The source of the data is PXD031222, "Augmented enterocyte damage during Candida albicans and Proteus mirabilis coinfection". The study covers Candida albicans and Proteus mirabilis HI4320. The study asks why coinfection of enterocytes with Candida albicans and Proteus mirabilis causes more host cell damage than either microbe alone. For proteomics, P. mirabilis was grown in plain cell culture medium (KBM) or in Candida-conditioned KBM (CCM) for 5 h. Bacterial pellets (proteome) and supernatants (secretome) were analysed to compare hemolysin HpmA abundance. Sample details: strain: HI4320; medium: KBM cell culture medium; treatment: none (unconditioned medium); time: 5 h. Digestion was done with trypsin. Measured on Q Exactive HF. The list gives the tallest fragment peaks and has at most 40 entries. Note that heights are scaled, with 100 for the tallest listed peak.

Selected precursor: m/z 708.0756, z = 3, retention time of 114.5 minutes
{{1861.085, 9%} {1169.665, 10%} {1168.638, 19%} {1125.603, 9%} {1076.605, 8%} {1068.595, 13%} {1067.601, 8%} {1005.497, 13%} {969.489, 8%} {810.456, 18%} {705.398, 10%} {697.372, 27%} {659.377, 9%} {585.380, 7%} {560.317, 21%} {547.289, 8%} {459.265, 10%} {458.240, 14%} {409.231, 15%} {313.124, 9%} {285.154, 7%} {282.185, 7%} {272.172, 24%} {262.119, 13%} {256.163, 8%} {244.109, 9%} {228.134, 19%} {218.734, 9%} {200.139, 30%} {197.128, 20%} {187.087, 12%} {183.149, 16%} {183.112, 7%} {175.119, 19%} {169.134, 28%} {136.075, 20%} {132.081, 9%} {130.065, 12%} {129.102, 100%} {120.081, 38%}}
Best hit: AAIKPVFNLTGTVLHTNLGR
Conf.: 0.90
Chemical formula: C96H160N28O26
Calculated monoisotopic mass: 2121.2059 Da
Mass error: -0.4 ppm
Explained intensity: 30%
Bond coverage: 8 of 19
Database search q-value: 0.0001
Measured neutral mass: 2121.205 Da
Annotation:
- 120.081: imm F
- 697.372: y(6)
- 560.317: y(5)
- 175.119: y(1)
- 1168.638: y(11)
- 810.456: y(7)
- 458.240: internal-PVFN
- 459.265: y(4)
- 1067.601: y(10)
- 256.163: b(3)
- 282.185: b(6)-NH3²⁺
- 285.154: internal-NLG